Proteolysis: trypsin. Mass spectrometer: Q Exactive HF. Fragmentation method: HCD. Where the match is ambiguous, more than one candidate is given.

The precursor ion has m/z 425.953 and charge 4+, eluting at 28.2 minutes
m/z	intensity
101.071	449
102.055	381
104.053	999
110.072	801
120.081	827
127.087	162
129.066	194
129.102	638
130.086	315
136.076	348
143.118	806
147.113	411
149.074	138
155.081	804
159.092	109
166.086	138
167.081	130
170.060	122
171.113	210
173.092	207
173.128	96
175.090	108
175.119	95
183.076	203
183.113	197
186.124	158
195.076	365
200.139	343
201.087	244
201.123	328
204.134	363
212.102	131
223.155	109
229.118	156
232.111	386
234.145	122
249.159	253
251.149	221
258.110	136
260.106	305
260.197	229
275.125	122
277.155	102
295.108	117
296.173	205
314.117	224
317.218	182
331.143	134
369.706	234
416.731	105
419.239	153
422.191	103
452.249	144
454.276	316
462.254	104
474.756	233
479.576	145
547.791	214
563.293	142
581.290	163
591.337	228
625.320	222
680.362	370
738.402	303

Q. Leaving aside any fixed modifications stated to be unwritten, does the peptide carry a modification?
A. Yes. Reportable: oxidation on M5.

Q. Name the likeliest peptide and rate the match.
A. EAMQM(ox)GAEVFHHLGK (fairly high, 90%) or EAM(ox)QMGAEVFHHLGK (very low, 5%)

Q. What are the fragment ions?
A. 101.071 Q immonium; 102.055 a1+; 104.053 M immonium; 110.072 H immonium; 120.081 F immonium; 129.066 int GA; 129.102 y1-H2O+; 130.086 y1-NH3+; 143.118 int LG-CO; 147.113 y1+; 171.113 int LG; 173.092 a2+; 183.076 b2-H2O+; 186.124 y2-H2O+; 201.087 b2+; 201.123 int EV-CO; 204.134 y2+; 223.155 int HL-CO; 229.118 int EV; 232.111 int MQ-CO; 251.149 int HL; 258.110 int GAE; 260.106 int MQ; 275.125 int HH; 296.173 y5++; 314.117 b3-H2O+; 317.218 y3+; 331.143 int AMQ; 369.706 y6++; 419.239 y7++; 422.191 int FHH; 454.276 y4+; 474.756 y8-H2O++; 547.791 y10++; 591.337 y5+; 738.402 y6+

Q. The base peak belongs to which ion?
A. m/z 104.053 is due to M immonium, that is, the immonium ion of methionine.